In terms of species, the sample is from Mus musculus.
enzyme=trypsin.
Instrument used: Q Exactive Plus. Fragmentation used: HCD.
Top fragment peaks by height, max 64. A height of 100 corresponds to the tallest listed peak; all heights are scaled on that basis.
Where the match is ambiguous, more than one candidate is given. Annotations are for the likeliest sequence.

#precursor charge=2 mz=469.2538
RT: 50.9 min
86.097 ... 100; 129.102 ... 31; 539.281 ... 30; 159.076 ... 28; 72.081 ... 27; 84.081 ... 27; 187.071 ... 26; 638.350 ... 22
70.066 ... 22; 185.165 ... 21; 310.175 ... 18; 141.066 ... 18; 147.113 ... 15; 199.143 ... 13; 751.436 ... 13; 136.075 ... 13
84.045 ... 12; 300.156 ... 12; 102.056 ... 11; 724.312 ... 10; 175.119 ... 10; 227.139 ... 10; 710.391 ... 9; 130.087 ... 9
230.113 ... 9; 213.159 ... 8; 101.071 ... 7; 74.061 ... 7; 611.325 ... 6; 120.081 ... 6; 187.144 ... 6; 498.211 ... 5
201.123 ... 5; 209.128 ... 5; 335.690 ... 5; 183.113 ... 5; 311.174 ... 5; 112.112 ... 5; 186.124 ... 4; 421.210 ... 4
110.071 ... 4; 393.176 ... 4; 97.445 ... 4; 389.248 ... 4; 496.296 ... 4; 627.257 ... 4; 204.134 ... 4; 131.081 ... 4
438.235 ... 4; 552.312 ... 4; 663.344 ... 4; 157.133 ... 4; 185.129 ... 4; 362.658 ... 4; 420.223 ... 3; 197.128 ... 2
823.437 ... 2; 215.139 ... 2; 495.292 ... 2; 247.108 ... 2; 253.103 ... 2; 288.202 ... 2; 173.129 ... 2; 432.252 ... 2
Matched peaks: imm. L/I 86.097 | y1-H2O 129.102 | y4 539.281 | a2 159.076 | imm. V 72.081 | imm. K-NH3 84.081 | b2 187.071 | y5 638.350 | internal LV-CO 185.165 | y2 310.175 | y1 147.113 | y6 751.436 | imm. Y 136.075 | imm. E-H2O 84.045 | b3 300.156 | imm. E 102.056 | y1-NH3 130.087 | internal TQ 230.113 | internal LV 213.159 | imm. Q 101.071 | imm. T 74.061 | internal VT 201.123 | internal VT-H2O 183.113 | y3-NH3 421.210 | internal TQY 393.176 | y3 438.235 | y3-H2O 420.223 | internal VT-CO 173.129
Potential peptides:
  GELVTQYK, high, 99%
Modified residues: none; Chemical formula: C42H68N10O14; Calculated mass: 936.4916 Da; Precursor error: +1.5 ppm; Matched intensity: 70%; Residues whose order the peaks leave open: G1-E2